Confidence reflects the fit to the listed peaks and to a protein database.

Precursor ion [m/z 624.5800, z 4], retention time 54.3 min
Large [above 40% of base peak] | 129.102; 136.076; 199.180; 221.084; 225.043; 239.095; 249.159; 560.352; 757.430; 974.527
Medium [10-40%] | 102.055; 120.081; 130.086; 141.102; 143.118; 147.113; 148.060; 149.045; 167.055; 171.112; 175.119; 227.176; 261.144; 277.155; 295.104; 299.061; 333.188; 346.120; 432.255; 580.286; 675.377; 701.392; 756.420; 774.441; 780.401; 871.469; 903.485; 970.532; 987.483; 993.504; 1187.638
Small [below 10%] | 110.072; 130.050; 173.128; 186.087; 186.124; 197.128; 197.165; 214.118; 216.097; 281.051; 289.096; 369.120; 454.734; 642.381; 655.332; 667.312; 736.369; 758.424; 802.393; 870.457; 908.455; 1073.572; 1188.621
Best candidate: [Carbamyl]-IIGAKDHASIQMNVAEVDKVTGR (strong)
Modifications: carbamylation on the N-terminus
Chemical formula: C105H179N33O35S
Cleavages seen: 9 of 22
Species: Homo sapiens
Observed mass: 2494.291 Da
Residues the ladder does not order: I1-M12, N13-V14, T21-G22
Ions assigned:
m/z 102.055: E immonium
m/z 110.072: H immonium
m/z 129.102: a1+
m/z 175.119: y1+
m/z 333.188: y3+
m/z 432.255: y4+
m/z 560.352: y5+
m/z 675.377: y6+
m/z 757.430: y7-NH3+
m/z 774.441: y7+
m/z 903.485: y8+
m/z 974.527: y9+
m/z 1187.638: y11+

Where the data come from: Species: Homo sapiens. Recorded for this sample: strain: primary human umbilical vein endothelial cells (HUVEC); material: cells; extract: nuclear protein fraction; treatment: untreated control; method: Q Exactive, data-dependent label-free. Enzymatic digestion was performed using trypsin. Precursor fragmentation: HCD.